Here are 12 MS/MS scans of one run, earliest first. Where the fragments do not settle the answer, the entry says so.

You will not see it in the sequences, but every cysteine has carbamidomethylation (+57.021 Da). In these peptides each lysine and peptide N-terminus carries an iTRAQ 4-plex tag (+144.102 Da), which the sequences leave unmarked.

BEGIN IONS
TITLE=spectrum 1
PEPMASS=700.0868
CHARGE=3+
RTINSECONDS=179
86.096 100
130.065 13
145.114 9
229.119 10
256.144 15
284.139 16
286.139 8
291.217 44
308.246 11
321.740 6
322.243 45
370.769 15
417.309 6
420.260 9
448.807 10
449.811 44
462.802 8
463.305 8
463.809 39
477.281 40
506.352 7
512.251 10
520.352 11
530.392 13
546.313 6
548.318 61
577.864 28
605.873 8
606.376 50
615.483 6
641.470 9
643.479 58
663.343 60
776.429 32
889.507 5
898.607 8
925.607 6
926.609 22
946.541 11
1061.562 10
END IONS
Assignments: no assignments
Ranking: unassigned

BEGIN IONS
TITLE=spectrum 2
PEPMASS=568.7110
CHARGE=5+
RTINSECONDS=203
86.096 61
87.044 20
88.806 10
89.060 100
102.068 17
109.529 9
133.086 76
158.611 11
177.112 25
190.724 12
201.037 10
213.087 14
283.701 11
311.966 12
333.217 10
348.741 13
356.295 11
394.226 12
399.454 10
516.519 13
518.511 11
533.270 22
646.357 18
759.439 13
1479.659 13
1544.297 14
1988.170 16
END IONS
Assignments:
b4 533.270
b5 +I 646.357
b6 +L 759.439
imm L/I 86.096
Ranking:
#1 SSVDILVPDLPESVADATVATWHK isolated at M+1 (0.60)

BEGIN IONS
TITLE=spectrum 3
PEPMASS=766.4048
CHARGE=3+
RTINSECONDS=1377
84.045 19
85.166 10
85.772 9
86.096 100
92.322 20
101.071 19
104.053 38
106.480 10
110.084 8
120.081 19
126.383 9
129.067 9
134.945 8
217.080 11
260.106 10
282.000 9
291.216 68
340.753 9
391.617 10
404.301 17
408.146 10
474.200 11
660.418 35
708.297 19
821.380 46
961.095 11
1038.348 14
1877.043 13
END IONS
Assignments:
y1 +K 291.216
y2 +L 404.301
y5 +GQA 660.418
b5 708.297
b6 +L 821.380
TD internal 217.080
MQ internal 260.106
imm E-18 84.045
imm L/I 86.096
imm Q 101.071
imm M 104.053
Ranking:
#1 MTDSELMQLSEQVGQALK isolated at M+1 (0.90)
Theoretical neutral mass: 2295.1694 Da
Matched intensity: 67%

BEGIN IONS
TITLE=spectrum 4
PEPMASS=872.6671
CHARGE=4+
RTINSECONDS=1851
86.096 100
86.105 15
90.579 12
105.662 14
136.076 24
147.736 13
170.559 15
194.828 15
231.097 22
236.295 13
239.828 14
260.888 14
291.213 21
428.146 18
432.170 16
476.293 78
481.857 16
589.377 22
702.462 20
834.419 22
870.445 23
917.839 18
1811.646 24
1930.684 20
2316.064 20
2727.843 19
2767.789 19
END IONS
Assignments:
y1 +K 291.213
y3 +GQ 476.293
y4 +L 589.377
y5 +L 702.462
b7 870.445
TE internal 231.097
imm L/I 86.096
imm Y 136.076
Ranking:
#1 FAGYVTSIAATELEDDDDDYSSSTSLLGQK isolated at M+1 (0.60)

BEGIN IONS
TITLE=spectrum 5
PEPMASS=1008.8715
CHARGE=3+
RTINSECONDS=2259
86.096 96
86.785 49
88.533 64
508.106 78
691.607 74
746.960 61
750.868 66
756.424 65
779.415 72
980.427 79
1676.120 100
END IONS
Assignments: no assignments
Ranking: no peptide assigned

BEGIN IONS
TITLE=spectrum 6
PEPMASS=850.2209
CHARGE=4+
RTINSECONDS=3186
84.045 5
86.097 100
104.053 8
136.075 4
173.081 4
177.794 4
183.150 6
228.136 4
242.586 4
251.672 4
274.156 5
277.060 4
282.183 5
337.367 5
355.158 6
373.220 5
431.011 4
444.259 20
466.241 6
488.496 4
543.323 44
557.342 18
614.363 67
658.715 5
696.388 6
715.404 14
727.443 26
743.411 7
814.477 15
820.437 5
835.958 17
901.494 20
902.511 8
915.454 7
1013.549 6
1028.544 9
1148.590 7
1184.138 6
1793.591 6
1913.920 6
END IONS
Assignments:
y5 543.323
y7 +IA 727.443
y8 +S 814.477
y9 +S 901.494
b1 +E 274.156
b2 +V 373.220
b3 +A 444.259
b4 +L 557.342
b5 +G 614.363
b6 +E 743.411
b8 +N(deam)G 915.454
b9 +I 1028.544
b14^2 835.958
IAP internal 282.183
imm E-18 84.045
imm L/I 86.097
imm M 104.053
Ranking:
#1 EVALGEN(deam)GIIEGAKPGTVLIDMSSIAPLASR (0.85)
Theoretical neutral mass: 3396.8418 Da
Matched intensity: 74%

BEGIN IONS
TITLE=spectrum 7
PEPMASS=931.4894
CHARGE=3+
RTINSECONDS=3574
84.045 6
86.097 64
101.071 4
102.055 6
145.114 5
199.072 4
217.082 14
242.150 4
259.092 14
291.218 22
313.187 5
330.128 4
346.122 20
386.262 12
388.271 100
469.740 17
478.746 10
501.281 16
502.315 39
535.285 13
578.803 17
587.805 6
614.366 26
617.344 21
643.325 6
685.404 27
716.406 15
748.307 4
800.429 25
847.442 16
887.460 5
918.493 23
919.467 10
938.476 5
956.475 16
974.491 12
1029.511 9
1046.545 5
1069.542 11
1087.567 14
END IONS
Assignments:
y1 +K 291.218
y2 +P 388.271
y3 +N 502.315
y4 +D 617.344
y5 +V 716.406
b3 +ELN 501.281
b4 +L 614.366
b5 +A 685.404
b6 +D 800.429
b7 +S 887.460
b8 +S 974.491
b9 +L 1087.567
b8-18 956.475
SE-18 internal 199.072
SE internal 217.082
IQ internal 242.150
EE internal 259.092
IQA internal 313.187
EEA internal 330.128
imm E-18 84.045
imm L/I 86.097
imm Q 101.071
imm E 102.055
Ranking:
#1 ELNLADSSLSEEALIQAM(ox)VDNPK isolated at M+1 (0.98)
Theoretical neutral mass: 2790.4201 Da
Matched intensity: 71%

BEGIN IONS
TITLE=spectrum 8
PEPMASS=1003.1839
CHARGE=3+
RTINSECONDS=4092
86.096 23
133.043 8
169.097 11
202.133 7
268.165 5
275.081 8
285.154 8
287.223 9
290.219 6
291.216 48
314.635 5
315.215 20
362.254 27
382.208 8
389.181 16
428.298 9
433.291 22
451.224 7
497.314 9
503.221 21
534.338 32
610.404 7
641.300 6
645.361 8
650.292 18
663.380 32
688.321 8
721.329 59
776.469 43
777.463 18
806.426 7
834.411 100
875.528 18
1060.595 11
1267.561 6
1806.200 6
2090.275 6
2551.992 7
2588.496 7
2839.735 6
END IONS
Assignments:
y1 +K 291.216
y2 +A 362.254
y3 +A 433.291
y4 +T 534.338
y5 +E 663.380
y6 +L 776.469
y7 +V 875.528
b2 +EN(deam) 389.181
b3 +N 503.221
b4 +F 650.292
b5 +A 721.329
b6 +L 834.411
y5-18 645.361
PA internal 169.097
PAV internal 268.165
NC internal 275.081
PAVN internal 382.208
imm L/I 86.096
imm C(cam) 133.043
Ranking:
#1 EN(deam)NFALPAVNCVGTDSINAVLETAAK (0.95)
Theoretical neutral mass: 3006.5212 Da
Matched intensity: 75%

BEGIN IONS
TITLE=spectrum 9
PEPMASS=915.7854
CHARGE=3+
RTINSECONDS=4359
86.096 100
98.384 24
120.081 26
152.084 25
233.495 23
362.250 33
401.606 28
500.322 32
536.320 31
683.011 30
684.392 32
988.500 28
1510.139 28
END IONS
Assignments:
y2 +AK 362.250
y4 +SS 536.320
b3 +LLE 500.322
b5 +PS 684.392
imm L/I 86.096
imm F 120.081
Ranking:
#1 LLEPSVGSLFGDDEDDDLFSSAK isolated at M+1 (0.60)

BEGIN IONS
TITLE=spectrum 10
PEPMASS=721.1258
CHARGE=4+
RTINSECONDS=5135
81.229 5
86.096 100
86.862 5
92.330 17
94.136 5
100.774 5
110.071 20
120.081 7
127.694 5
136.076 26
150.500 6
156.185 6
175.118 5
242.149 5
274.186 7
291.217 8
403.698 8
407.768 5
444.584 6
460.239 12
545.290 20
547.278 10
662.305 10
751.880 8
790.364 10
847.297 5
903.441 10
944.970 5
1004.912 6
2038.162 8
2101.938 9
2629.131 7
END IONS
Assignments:
y1 +R 175.118
y2 +V 274.186
y5 +SGE 547.278
y6 +D 662.305
y7 +Q 790.364
y8 +L 903.441
b5^2 403.698
b6^2 +L 460.239
b8^2 +IG 545.290
b12^2 751.880
QL internal 242.149
imm L/I 86.096
imm F 120.081
imm Y 136.076
Ranking:
#1 RN(deam)DFQLIGIQDGYLSLLQDSGEVR (0.75)
#2 RNDFQ(deam)LIGIQDGYLSLLQDSGEVR (0.10)
Localization is not certain.

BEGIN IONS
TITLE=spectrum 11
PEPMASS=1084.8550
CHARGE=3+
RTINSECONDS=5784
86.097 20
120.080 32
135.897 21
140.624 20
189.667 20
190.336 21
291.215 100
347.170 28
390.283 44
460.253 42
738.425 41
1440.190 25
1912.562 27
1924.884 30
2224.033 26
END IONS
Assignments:
y1 +K 291.215
y2 +V 390.283
y5 +GQY 738.425
b2 +DS 347.170
b3 +L 460.253
imm L/I 86.097
imm F 120.080
Ranking:
#1 DSLPVCPVDASGCFTTEVTDFAGQYVK isolated at M+1 (0.60)

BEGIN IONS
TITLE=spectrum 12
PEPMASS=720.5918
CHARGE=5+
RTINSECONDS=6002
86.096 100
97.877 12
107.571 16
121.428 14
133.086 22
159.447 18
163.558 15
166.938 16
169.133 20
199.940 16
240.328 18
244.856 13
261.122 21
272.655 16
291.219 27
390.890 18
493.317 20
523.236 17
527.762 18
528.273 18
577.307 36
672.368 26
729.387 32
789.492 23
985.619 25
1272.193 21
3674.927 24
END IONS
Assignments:
y1 +K 291.219
y6 789.492
y8 +PV 985.619
y8^2 493.317
b5 672.368
b6 +G 729.387
PY internal 261.122
imm L/I 86.096
Ranking:
#1 GIEEVGPNNVPYIVATITSN(deam)SAGGQPVSLANLK (0.25)
#2 GIEEVGPNNVPYIVATITSNSAGGQPVSLANLK isolated at M+1 (0.25)
#3 GIEEVGPNNVPYIVATITSNSAGGQ(deam)PVSLANLK (0.10)
The extra dalton could be deamidation or an isotope peak.

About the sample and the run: Proteins were subjected to digestion with trypsin.